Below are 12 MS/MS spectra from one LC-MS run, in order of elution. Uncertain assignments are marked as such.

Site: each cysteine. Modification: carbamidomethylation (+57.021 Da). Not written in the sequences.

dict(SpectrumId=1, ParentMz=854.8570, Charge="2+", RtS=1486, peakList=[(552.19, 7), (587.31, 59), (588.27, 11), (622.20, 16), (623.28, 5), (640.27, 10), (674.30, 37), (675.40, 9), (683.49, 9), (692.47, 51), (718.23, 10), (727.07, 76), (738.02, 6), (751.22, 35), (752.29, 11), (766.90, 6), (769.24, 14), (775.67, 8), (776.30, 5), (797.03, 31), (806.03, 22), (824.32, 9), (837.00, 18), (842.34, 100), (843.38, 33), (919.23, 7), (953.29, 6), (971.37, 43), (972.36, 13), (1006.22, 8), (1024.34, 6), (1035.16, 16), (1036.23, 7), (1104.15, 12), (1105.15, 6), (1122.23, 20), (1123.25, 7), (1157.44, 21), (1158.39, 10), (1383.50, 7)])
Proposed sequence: ASS(+79.97)PEGEEPASPQQSK
ID confidence: 85%
Ions assigned:
552.19: b5
587.31: y5
588.27: y5 isotope
640.27: b7-H3PO4
674.30: y6
675.40: y6 isotope
683.49: y13-H2O++
692.47: y13++
727.07: y14-H3PO4++
738.02: b7
766.90: y14-H2O++
769.24: b8-H3PO4
775.67: y14++
806.03: precursor-H3PO4++
824.32: y8-H2O
842.34: y8
843.38: y8 isotope
953.29: y9-H2O
971.37: y9
972.36: y9 isotope
1024.34: b11-H3PO4
1035.16: b10
1036.23: b10 isotope
1104.15: b11-H2O
1105.15: b11-H2O isotope
1122.23: b11
1123.25: b11 isotope
1157.44: y11
1158.39: y11 isotope
1383.50: y13

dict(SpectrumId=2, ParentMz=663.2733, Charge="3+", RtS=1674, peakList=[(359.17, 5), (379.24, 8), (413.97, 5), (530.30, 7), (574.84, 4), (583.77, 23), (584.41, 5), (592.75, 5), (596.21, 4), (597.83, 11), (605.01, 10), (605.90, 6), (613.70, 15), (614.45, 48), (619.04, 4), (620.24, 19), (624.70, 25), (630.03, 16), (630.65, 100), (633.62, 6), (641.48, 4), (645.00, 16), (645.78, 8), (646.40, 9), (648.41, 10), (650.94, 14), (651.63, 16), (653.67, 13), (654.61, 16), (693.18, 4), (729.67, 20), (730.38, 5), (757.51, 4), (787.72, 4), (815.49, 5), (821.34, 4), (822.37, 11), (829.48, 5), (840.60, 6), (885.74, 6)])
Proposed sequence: AASDGQYENQS(+79.97)PEATSPR
ID confidence: 85%
Ions assigned:
359.17: y3
379.24: y7++
530.30: b6
583.77: y10++
630.65: precursor-H3PO4+++
648.41: y11++
693.18: b7
729.67: y12++ or b13++
757.51: y7
815.49: b15++
822.37: b8 or y14++

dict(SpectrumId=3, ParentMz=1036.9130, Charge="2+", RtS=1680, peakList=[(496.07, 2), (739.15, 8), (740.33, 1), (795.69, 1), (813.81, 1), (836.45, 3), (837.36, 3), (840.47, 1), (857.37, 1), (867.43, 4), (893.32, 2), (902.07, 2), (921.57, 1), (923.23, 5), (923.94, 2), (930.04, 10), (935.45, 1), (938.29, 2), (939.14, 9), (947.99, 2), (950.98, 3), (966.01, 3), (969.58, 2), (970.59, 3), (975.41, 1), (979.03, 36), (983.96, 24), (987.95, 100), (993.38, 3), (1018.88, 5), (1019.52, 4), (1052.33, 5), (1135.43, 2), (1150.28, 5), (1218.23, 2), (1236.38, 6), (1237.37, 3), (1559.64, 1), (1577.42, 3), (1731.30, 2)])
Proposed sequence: TAS(+79.97)RPEDTPDSPSGPSS(+79.97)PK
ID confidence: 65%
Competing matches: TAS(+79.97)RPEDTPDSPSGPS(+79.97)SPK, 15%; TAS(+79.97)RPEDTPDSPS(+79.97)GPSSPK, 10%; T(+79.97)ASRPEDTPDSPSGPSS(+79.97)PK, 5%
Ions assigned, assuming the first:
496.07: b4
867.43: y16++
923.23: y9
938.29: b8
950.98: y17++
987.95: precursor-H3PO4++
1052.33: b10-H3PO4
1150.28: b10
1237.37: b11
1577.42: y15

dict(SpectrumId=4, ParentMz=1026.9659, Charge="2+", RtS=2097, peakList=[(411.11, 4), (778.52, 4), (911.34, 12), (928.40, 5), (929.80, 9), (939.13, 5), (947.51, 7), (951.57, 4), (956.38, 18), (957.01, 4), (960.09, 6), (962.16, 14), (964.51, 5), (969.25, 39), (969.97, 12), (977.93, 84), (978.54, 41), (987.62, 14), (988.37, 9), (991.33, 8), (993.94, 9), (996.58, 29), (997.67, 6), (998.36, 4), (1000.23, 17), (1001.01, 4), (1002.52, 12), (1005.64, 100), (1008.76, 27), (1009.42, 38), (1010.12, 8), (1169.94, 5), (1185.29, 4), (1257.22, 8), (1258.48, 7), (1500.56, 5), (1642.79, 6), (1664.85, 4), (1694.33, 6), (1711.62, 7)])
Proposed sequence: RRDSSEHGAGGHRPGGPS(+79.97)R
ID confidence: 30%
Competing matches: RRDS(+79.97)SEHGAGGHRPGGPSR, 30%; RRDSS(+79.97)EHGAGGHRPGGPSR, 25%
Ions assigned, assuming the first:
411.11: b3-NH3
977.93: precursor-H3PO4++
996.58: b9
997.67: b9 isotope
1000.23: y9
1185.29: y12
1500.56: b14
1642.79: y17-H3PO4
1711.62: b17

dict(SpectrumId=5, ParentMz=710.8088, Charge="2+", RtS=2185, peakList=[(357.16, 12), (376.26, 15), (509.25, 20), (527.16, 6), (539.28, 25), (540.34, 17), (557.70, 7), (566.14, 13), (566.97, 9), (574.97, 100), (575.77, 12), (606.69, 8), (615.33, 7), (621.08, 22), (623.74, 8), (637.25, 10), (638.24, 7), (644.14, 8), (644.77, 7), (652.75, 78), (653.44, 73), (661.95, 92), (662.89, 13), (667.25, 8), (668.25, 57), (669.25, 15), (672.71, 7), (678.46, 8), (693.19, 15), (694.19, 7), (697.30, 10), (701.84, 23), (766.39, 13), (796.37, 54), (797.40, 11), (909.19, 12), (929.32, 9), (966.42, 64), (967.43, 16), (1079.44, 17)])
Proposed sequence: SSS(+79.97)LGLQEYNSR
ID confidence: 70%
Competing matches: S(+79.97)SSLGLQEYNSR, 15%; SS(+79.97)SLGLQEYNSR, 10%
Ions assigned, assuming the first:
357.16: b4-H3PO4
376.26: y3
527.16: b6-H3PO4
539.28: y4
574.97: y10-H3PO4++
623.74: y10++
661.95: precursor-H3PO4++
667.25: y11++
668.25: y5
669.25: y5 isotope
701.84: precursor-H2O++
796.37: y6
797.40: y6 isotope
909.19: y7
966.42: y8
967.43: y8 isotope
1079.44: y9

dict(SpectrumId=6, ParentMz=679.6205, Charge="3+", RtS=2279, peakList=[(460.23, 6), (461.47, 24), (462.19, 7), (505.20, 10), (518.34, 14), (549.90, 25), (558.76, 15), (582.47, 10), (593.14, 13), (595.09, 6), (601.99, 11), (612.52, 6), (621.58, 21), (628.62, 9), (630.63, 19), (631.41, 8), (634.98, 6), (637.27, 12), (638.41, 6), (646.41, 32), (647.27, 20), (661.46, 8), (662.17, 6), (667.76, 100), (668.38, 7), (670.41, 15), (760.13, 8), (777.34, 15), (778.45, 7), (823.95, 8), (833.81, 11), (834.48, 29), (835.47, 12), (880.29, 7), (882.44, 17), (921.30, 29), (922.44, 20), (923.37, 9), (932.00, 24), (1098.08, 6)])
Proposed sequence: SATLSS(+79.97)TESTASGMQDEVR
ID confidence: 30%
Competing matches: SATLSSTES(+79.97)TASGMQDEVR, 15%; S(+79.97)ATLSSTESTASGMQDEVR, 15%; SATLS(+79.97)STESTASGMQDEVR, 10%
Ions assigned, assuming the first:
460.23: b5
461.47: y8++
518.34: y4
549.90: b11-H2O++
558.76: b11++
646.41: y5
777.34: y6
778.45: y6 isotope
823.95: y15-H2O++
834.48: y7
835.47: y7 isotope
882.44: b17++
932.00: b18++

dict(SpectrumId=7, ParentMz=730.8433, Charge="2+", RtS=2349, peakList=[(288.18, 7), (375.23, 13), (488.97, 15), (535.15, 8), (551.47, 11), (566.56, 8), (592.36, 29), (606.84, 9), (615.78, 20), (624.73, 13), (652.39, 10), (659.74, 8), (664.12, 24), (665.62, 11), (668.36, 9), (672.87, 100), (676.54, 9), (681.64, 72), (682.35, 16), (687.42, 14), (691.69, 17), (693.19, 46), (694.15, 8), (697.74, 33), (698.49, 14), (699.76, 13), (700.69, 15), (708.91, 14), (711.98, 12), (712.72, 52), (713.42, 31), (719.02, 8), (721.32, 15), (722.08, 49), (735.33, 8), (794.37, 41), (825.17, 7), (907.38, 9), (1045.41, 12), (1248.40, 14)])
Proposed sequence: VLSSS(+79.97)LTTGCSLR
ID confidence: 45%
Competing matches: VLS(+79.97)SSLTTGCSLR, 30%; VLSS(+79.97)SLTTGCSLR, 25%
Ions assigned, assuming the first:
288.18: y2
375.23: y3
488.97: y9-H3PO4++
535.15: y4
592.36: y5
615.78: y11-H2O++
624.73: y11++
682.35: precursor-H3PO4++
693.19: y6
694.15: y6 isotope
722.08: precursor-H2O++
794.37: y7
907.38: y8
1248.40: y11

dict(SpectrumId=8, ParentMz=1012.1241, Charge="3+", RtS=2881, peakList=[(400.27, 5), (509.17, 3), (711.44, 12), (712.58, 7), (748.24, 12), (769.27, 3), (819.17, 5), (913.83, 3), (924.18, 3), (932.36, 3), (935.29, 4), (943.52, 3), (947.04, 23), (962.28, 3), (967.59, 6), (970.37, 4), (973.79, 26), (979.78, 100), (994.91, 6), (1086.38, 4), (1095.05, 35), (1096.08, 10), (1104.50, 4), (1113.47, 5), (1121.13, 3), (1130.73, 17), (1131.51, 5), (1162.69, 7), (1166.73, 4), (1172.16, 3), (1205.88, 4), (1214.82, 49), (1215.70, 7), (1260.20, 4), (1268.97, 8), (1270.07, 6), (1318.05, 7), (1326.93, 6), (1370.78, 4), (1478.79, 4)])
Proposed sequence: SQS(+79.97)GS(+79.97)PAAPVEQVVIHTDTSGDPTLPQR
ID confidence: 40%
Competing matches: S(+79.97)QSGS(+79.97)PAAPVEQVVIHTDTSGDPTLPQR, 35%; S(+79.97)QS(+79.97)GSPAAPVEQVVIHTDTSGDPTLPQR, 15%
Ions assigned, assuming the first:
400.27: y3
509.17: b5-H3PO4
711.44: y6
712.58: y6 isotope
748.24: b8-H3PO4
769.27: y14++
819.17: y15++
932.36: y17++
970.37: y9
973.79: b18-H2O++ or b18-NH3++
979.78: precursor-H3PO4+++
1095.05: y20++
1113.47: b22-H3PO4++
1130.73: y21++
1214.82: y23++
1268.97: b25-H3PO4++
1326.93: y25++

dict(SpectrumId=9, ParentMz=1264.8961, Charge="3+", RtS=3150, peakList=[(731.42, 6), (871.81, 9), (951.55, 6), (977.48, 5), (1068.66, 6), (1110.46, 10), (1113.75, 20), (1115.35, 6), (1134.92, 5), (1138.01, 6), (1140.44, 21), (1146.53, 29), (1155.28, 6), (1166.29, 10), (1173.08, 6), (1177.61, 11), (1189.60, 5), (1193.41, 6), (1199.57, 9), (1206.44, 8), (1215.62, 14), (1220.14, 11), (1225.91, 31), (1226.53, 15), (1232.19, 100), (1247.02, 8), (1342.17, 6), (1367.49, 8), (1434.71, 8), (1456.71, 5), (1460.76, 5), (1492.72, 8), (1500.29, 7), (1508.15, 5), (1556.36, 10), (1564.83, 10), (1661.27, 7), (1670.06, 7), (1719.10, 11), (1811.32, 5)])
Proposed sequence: LLEPLDLSGGDEDEGEAAGGPRGDNAS(+79.97)PS(+79.97)PSGTPLVR
ID confidence: 25%
Competing matches: LLEPLDLSGGDEDEGEAAGGPRGDNAS(+79.97)PSPSGT(+79.97)PLVR, 10%; LLEPLDLS(+79.97)GGDEDEGEAAGGPRGDNASPS(+79.97)PSGTPLVR, 10%; LLEPLDLSGGDEDEGEAAGGPRGDNASPS(+79.97)PSGT(+79.97)PLVR, 10%
Ions assigned, assuming the first:
977.48: b10-H2O
1110.46: b11
1146.53: y23-H2O++ or y34+++
1189.60: y35+++
1220.14: y24++
1232.19: precursor-H3PO4+++
1342.17: y26++
1456.71: y29++
1500.29: y30++
1508.15: y31-H3PO4++
1719.10: y34++

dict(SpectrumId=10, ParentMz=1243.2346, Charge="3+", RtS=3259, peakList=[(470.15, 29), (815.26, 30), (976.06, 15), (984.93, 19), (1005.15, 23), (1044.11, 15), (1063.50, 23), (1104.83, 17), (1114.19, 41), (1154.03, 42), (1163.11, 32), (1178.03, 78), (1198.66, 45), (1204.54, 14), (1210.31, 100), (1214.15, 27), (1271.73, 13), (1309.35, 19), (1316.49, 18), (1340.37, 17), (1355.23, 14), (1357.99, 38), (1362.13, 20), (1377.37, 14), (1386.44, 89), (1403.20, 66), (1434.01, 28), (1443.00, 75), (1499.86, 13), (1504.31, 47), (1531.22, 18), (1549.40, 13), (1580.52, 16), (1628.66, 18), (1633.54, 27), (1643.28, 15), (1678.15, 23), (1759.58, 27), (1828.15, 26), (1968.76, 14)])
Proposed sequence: SQEVTAGGILGPGNHLLDS(+79.97)PSLTPGEDGDS(+79.97)PVPTPR
ID confidence: 70%
Competing matches: SQEVTAGGILGPGNHLLDSPS(+79.97)LTPGEDGDS(+79.97)PVPTPR, 5%; SQEVTAGGILGPGNHLLDS(+79.97)PSLTPGEDGDSPVPT(+79.97)PR, 5%
Ions assigned, assuming the first:
470.15: y4
976.06: y18-H2O++ or y18-NH3++
984.93: y18++
1005.15: y9
1063.50: b22-H3PO4++
1114.19: b23-H3PO4++
1154.03: b23-H2O++
1163.11: b23++
1210.31: precursor-H3PO4+++
1214.15: y35+++
1271.73: y23-H2O++
1309.35: y24++
1357.99: y25++
1362.13: b27++
1377.37: y26-H2O++
1386.44: y26++
1403.20: y13
1434.01: y27-H2O++
1443.00: y27++
1499.86: y28++
1504.31: y14
1531.22: b31-H3PO4++ or b30++
1580.52: b32-H3PO4++ or b31++
1633.54: y32-H2O++
1678.15: b33++
1759.58: b18
1968.76: y18

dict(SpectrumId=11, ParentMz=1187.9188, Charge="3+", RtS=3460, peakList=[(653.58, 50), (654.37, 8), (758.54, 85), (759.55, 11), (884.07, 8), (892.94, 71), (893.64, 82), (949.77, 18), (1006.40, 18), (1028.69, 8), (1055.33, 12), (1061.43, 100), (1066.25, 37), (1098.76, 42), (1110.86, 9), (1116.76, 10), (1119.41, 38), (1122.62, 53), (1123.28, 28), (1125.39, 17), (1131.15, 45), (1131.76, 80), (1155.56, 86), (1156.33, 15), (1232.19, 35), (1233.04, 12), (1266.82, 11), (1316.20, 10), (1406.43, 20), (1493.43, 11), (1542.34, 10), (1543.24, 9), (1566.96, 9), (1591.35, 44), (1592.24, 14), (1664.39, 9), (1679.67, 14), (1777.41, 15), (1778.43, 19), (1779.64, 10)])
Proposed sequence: GIPLPTGDT(+79.97)S(+79.97)PEPELLPGDPLPPPKEVINGNIK
ID confidence: 55%
Competing matches: GIPLPT(+79.97)GDTS(+79.97)PEPELLPGDPLPPPKEVINGNIK, 35%
Ions assigned, assuming the first:
653.58: y12++
758.54: y14++
884.07: y17-H2O++
892.94: y17++
949.77: y18++
1006.40: y19++
1061.43: y29+++
1119.41: y21++
1155.56: precursor-H3PO4+++
1232.19: y23++
1266.82: y24-H3PO4++
1406.43: y25++
1542.34: y29-H3PO4++
1591.35: y29++
1679.67: b16-H3PO4

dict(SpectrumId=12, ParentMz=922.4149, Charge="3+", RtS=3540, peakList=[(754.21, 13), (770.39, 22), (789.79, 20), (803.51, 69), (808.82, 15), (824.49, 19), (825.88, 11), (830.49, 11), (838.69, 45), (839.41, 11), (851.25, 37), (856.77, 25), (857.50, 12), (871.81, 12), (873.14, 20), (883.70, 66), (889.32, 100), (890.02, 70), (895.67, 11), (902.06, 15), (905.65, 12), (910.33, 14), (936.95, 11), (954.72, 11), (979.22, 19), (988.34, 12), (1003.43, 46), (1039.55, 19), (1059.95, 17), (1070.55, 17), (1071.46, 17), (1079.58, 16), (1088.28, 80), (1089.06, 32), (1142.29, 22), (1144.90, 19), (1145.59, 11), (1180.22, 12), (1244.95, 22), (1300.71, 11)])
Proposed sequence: LYSLLGIDLTAPSNNSS(+79.97)PRDS(+79.97)PCK
ID confidence: 50%
Competing matches: LYSLLGIDLTAPSNNS(+79.97)SPRDS(+79.97)PCK, 10%; LYSLLGIDLTAPSNNS(+79.97)S(+79.97)PRDSPCK, 10%; LYSLLGIDLTAPS(+79.97)NNSSPRDS(+79.97)PCK, 10%
Ions assigned, assuming the first:
803.51: y13++
838.69: y14++
857.50: b8-H2O
889.32: y15++
890.02: precursor-H3PO4+++
1003.43: y17++
1039.55: y19-H3PO4++
1059.95: y18++
1144.90: y20++
1244.95: y22++

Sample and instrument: Sample from Mus musculus. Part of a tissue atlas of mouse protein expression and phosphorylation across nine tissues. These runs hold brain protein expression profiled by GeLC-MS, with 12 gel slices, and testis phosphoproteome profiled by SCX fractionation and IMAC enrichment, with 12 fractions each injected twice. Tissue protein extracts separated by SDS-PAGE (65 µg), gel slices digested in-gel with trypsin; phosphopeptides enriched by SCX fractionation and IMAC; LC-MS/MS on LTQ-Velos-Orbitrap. Experimental condition: run type: fraction series; material: testis; extract: phosphopeptides, SCX-IMAC enrichment; fraction: 4. Enzyme used for proteolysis: trypsin. The technique used to fragment the peptides was CID. The fragment scans are low resolution (about ±0.5 m/z).